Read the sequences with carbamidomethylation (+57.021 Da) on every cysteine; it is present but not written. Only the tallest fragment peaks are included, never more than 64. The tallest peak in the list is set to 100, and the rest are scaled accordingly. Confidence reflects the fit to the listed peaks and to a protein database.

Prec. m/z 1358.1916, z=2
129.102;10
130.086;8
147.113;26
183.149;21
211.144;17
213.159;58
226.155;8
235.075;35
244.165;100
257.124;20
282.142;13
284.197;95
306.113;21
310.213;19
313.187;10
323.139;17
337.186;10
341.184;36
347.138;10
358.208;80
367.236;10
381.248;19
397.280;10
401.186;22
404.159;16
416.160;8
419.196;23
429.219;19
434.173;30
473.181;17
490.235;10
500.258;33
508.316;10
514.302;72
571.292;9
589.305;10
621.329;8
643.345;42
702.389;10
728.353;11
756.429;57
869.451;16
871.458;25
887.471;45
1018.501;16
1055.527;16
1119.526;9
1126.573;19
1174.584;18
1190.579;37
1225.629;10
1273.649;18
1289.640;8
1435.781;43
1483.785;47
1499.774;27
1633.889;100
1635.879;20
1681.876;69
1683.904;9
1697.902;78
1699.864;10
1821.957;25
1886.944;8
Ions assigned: y1 +K (147.113), y2 +P (244.165), y3 +N (358.208), y5 +GV (514.302), y6 +E (643.345), y7 +I (756.429), y8 +D (871.458), y10 +TM[Oxidation] (1119.526), y11 +A (1190.579), y12 +V (1289.640), y14 +PI (1499.774), b2 +VL (213.159), b3 +A (284.197), b4 +L (397.280), b7 +SM[Oxidation]A (702.389), b9 +QG (887.471), b10 +M (1018.501), b17 (1697.902), y1-H2O (129.102), y1-NH3 (130.086), y2-H2O (226.155), y3-NH3 (341.184), y11-CH4SO (1126.573), y14-CH4SO (1435.781), y16-CH4SO (1633.889), b9-H2O (869.451), PI-CO internal (183.149), PI internal (211.144), SM[Oxidation] internal (235.075), AQG internal (257.124), SM[Oxidation]A internal (306.113), PIV internal (310.213), M[Oxidation]AQ internal (347.138), PIVA internal (381.248), M[Oxidation]AQG internal (404.159), ALSM[Oxidation] internal (419.196), SM[Oxidation]AQ internal (434.173), PTPIV internal (508.316)
Top hit: VLALSM[Oxidation]AQGMPTPIVATM[Oxidation]DIEGVNPK
Confidence: 80%
Competing matches: VLALSM[Oxidation]AQGM[Oxidation]PTPIVATMDIEGVNPK, probability 20%
Positional isomers that this scan does not fully resolve.
Species: Spodoptera frugiperda

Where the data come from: The study covers Spodoptera frugiperda and Trichoplusia ni. Sample details: strain: Sf21; material: cells; extract: tryptic peptides, high pH reversed-phase prefractionated; method: MaxQuant Andromeda peak list, HCD FTMS. The proteins had been digested by trypsin. The software merged each recognised isotope cluster into one peak at charge 1.